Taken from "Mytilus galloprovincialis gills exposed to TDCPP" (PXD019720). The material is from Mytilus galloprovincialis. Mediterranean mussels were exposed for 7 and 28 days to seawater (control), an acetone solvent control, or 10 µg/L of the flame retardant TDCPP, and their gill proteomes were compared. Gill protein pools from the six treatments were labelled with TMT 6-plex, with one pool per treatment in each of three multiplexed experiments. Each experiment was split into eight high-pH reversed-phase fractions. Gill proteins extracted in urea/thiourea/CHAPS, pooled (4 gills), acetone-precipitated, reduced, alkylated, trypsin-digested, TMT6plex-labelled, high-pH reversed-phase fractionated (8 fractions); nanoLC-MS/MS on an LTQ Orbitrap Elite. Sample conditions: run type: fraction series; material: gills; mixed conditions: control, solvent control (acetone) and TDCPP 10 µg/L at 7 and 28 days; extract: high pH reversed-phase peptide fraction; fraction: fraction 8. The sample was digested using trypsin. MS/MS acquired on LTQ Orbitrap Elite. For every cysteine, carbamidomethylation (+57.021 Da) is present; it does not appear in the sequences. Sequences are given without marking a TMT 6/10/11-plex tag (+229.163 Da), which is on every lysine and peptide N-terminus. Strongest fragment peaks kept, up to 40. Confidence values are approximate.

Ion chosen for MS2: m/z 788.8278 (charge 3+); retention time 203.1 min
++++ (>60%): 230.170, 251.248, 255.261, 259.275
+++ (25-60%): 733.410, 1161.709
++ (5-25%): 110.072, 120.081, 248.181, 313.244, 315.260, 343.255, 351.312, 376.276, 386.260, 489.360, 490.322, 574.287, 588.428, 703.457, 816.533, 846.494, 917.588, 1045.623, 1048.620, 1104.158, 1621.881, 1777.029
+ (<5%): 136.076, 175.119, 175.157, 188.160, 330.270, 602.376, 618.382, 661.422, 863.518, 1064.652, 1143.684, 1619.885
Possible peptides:
#1 LFQDIKPFTLDVLK (90%)
Modifications: only the fixed ones
Molecular formula: C105[13C]12H189N20[15N]3O27
Calculated mass: 2363.4437 Da
Precursor mass error: +7.6 ppm
Cleavages seen: 13 of 13
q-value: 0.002
Measured neutral mass: 2363.462 Da
Residues whose order the peaks leave open: none
Ion assignments: {"120.081": "immonium F", "230.170": "tag ion", "315.260": "a1", "343.255": "b1", "376.276": "y1", "489.360": "y2", "490.322": "b2", "574.287": "internal-PFTLD", "588.428": "y3", "602.376": "b6++", "618.382": "b3", "703.457": "y4", "733.410": "b4", "816.533": "y5", "846.494": "b5", "917.588": "y6", "1064.652": "y7", "1161.709": "y8", "1777.029": "b11"}